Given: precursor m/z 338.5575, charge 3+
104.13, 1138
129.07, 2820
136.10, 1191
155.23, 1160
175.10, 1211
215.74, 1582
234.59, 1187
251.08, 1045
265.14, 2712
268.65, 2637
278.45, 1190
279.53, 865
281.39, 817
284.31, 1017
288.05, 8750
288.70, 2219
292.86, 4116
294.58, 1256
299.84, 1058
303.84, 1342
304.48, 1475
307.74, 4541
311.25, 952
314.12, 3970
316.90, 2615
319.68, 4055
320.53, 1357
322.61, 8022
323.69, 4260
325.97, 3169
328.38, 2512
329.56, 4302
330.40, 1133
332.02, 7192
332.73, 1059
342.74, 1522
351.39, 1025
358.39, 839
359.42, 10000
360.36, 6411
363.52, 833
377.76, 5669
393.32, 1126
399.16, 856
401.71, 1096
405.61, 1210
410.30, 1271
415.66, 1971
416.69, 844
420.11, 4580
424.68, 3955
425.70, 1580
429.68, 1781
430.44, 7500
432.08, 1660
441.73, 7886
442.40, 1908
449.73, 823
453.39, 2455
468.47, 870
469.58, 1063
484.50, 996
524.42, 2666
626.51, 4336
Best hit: MKKPVAAIR [0.99]
Modifications: none | Molecular formula: C45H84N14O10S | Precursor error: +28.7 ppm | Backbone bonds with an ion: 6 of 8 | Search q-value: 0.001 | Protein match: Os02g0100300 protein (Os02g0100300, Q67IX4) | Protein's organism: Oryza sativa | Measured neutral mass: 1012.651 Da | Residues the ladder does not order: P4-V5, A7-I8
Matched peaks: 175.10 = y1, 359.42 = y3, 430.44 = y4, 215.74 = y4++, 626.51 = y6, 314.12 = y6++, 377.76 = y7++, 441.73 = y8++, 292.86 = b5++, 328.38 = b6++, 104.13 = imm. M

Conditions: This one is from Oryza sativa. Sample conditions: material: undifferentiated cultured cells; extract: tryptic digest; fraction: SCX fraction 5. The proteins were cleaved with trypsin. The instrument in this experiment was LTQ Orbitrap. Low-resolution MS/MS; allow 0.5 m/z on fragment masses.